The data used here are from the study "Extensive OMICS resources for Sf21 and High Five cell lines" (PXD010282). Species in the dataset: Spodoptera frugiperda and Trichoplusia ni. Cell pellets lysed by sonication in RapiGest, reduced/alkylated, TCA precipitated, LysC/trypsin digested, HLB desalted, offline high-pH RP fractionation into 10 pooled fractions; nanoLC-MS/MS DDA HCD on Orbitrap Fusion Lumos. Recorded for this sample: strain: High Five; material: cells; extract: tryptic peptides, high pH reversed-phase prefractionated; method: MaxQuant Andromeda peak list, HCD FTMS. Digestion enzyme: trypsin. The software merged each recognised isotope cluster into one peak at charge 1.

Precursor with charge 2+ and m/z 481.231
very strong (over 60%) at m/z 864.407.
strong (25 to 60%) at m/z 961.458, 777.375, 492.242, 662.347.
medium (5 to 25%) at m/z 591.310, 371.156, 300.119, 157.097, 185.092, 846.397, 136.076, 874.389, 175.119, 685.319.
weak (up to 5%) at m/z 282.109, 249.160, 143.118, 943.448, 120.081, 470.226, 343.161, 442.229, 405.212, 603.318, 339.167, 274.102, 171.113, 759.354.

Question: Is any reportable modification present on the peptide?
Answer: Modifications to report: none.

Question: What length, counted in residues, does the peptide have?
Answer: 9 residues in total.

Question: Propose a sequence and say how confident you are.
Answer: PSDAVSTER (0.99)

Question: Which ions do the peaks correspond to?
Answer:
- y1+, 175.12
- y3+, 405.21
- y4+, 492.24
- y5+, 591.31
- y6+, 662.35
- y7+, 777.38
- y8+, 864.41
- b2+, 185.09
- b3+, 300.12
- b4+, 371.16
- b5+, 470.23
- y8-H2O+, 846.40
- b3-H2O+, 282.11
- a2+, 157.10
- a4+, 343.16
- a5+, 442.23
- prec+, 961.46
- internal AV-CO, 143.12
- internal AV, 171.11
- internal SDA, 274.10

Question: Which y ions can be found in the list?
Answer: y1, y3, y4, y5, y6, y7 and y8.